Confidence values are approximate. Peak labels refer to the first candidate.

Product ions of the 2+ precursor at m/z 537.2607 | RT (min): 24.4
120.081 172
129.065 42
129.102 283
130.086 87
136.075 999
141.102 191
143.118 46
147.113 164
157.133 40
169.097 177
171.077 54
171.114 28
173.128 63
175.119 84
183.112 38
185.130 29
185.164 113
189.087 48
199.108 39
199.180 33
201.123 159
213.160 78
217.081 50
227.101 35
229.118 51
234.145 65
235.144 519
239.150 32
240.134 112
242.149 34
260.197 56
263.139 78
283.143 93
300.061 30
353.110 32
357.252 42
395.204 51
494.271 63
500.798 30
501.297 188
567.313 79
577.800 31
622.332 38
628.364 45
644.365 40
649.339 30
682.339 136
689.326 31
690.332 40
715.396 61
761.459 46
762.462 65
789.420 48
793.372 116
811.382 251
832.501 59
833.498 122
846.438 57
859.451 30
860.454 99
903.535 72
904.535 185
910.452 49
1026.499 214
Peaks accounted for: y1 +K 147.11; y2 +I 260.20; y5 +GSY 567.31; y6 +D 682.34; y7 +E 811.38; y8 +V 910.45; b2 +YV 263.14; y1-H2O 129.10; y1-NH3 130.09; y7-H2O 793.37; a2 235.14; imm(Y) 136.08
ID: YVEDGSYIK 50%; else YVEDGSYLK 50%
Measured neutral mass: 1072.507 Da

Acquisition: The protein sample was treated with trypsin for digestion. Instrument used: Q Exactive HF. Fragmentation used: HCD.